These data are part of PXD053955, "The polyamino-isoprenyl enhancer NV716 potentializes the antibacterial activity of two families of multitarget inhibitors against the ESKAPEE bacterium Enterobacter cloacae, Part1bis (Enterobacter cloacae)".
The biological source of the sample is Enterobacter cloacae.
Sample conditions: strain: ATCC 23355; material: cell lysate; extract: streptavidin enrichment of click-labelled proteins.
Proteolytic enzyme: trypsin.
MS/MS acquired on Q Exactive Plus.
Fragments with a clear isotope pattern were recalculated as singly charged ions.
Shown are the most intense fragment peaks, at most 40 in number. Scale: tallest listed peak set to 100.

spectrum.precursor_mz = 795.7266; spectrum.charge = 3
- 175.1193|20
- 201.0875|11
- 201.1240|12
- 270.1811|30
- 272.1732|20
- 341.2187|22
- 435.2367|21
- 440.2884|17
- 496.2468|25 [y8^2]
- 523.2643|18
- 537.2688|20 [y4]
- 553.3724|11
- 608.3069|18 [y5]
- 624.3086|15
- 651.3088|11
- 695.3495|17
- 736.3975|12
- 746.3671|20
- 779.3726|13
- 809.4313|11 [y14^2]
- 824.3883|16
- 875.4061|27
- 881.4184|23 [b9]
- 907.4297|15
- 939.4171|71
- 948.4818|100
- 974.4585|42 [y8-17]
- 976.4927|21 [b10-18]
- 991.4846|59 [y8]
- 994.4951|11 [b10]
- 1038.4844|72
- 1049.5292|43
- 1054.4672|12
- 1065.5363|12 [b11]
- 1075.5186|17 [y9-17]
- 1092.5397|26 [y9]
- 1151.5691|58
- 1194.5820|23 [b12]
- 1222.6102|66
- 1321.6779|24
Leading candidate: FGGYAQSGLLAEVTPDK[+43.0058]AFQDK
ID confidence: 0.40
Competing matches: none of these - 0.60
Measured neutral mass: 2384.158 Da